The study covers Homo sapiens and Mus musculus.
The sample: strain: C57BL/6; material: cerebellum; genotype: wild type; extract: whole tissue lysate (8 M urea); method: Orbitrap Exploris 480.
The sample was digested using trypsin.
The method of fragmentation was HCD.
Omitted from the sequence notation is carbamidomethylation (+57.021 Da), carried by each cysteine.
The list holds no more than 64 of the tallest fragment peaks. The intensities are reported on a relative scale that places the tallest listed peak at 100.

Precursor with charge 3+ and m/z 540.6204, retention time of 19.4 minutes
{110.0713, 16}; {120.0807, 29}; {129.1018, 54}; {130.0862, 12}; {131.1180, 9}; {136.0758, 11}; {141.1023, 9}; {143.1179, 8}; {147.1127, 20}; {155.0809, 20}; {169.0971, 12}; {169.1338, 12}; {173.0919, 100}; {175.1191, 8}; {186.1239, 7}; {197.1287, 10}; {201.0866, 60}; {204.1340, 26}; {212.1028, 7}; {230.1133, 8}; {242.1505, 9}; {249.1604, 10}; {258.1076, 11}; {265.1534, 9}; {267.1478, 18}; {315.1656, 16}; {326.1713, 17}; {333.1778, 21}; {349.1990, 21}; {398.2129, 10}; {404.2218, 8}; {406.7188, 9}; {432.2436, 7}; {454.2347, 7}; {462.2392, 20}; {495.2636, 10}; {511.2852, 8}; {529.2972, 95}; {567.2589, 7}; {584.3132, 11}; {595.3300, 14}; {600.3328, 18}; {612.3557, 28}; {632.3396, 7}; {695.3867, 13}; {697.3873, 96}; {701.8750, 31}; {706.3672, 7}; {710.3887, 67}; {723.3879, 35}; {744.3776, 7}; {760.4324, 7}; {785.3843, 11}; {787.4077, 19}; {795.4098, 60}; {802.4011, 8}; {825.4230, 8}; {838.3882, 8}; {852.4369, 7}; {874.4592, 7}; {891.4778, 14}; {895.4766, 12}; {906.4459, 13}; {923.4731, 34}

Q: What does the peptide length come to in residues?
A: The peptide is 16 residues long.

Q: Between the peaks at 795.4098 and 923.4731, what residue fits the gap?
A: Between the peaks lies a gap of 128.0633, matching glutamine (Q), for which the residue mass is 128.0586.

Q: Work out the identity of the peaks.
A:
129.10	y1-H2O
130.09	y1-NH3
141.10	int(AP-CO)
147.11	y1
169.10	int(AP)
169.13	int(PV-CO)
173.09	a2
186.12	y2-H2O
197.13	int(PV)
201.09	b2
204.13	y2
212.10	int(PN)
230.11	a3
258.11	b3
265.15	y5++
315.17	y3-H2O
326.17	int(PVE)
333.18	y3
349.20	y7++
398.21	b8++
404.22	y8-H2O++
432.24	y4
462.24	b9++
495.26	b5-H2O
511.29	y5-H2O
529.30	y5
584.31	b6
600.33	y6
632.34	y12++
697.39	y7
701.88	y14-NH3++
710.39	y14++
795.41	b8
895.48	a9
906.45	b9-NH3
923.47	b9

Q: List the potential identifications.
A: AEGVRAPNQPAPVEGK - 0.99

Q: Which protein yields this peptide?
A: Reticulon-1 (Rtn1, Q8K0T0, Mus musculus), residues 233 to 248.

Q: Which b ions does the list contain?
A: b2, b3, b6, b8 and b9.

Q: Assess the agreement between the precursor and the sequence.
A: theoretical_mz=540.6215; error=-2.1 ppm.

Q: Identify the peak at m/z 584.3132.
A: m/z 584.3132 = b6; the first 6 residues (AEGVRA), charge 1+.